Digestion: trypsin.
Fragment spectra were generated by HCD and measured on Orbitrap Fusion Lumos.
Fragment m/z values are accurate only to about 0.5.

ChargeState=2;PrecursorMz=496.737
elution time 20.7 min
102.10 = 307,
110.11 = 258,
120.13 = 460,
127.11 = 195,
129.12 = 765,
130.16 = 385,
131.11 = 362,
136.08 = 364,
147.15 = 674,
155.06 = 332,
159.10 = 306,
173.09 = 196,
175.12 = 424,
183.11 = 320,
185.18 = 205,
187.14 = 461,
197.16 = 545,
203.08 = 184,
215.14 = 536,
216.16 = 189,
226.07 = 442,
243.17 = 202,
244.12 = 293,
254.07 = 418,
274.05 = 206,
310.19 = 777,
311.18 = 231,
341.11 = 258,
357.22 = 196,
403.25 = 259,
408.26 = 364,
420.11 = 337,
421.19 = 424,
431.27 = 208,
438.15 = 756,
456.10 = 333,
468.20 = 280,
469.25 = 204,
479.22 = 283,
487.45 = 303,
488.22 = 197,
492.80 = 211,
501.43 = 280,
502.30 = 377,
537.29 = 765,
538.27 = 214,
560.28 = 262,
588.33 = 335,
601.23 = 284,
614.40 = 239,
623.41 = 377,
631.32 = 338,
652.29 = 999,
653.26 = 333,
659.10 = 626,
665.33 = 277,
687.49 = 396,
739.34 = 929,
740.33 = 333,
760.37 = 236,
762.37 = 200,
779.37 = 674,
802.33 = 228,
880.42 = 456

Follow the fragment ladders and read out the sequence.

For the precursor at m/z 496.737 in charge state 2+, the neutral mass is 991.459 Da.

y fragments, read from the C-terminus, starting with one water and one proton (19.018):
y1 147.15: +128.13 = K/Q
y2 310.19: +163.04 = Y
y3 438.15: +127.96 = K/Q
y4 537.29: +99.14 = V
y5 652.29: +115.00 = D
y6 739.34: +87.05 = S
The gap from the last y ion to the whole peptide (MH+) is 253.13, which corresponds to a mass that would fit P + R

b ladder as read from the N-terminus, with a proton (1.007) as the base:
b? 183.11: +182.10 = an open gap
b? 254.07: +70.96 = A
b? 341.11: +87.04 = S
b? 456.10: +114.99 = D

Combined: (182.10 Da)ASDV(K/Q)Y(K/Q). These steps give only the mass of each gap.

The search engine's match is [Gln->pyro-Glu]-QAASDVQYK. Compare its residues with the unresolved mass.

182.10 = [Gln->pyro-Glu]-QA (calculated 182.069)
Peptide mass: 991.461 Da (calculated).

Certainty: 99%
What each peak is: y1 = 147.15; y2 = 310.19; y3 = 438.15; y4 = 537.29; y5 = 652.29; y6 = 739.34; b2 = 183.11; b3 = 254.07; b4 = 341.11; b5 = 456.10; y1-H2O = 129.12; b7-H2O = 665.33; a2 = 155.06; a3 = 226.07; p-H2O++ = 487.45; imm. Y = 136.08; y4 isotope = 538.27; y5 isotope = 653.26; y6 isotope = 740.33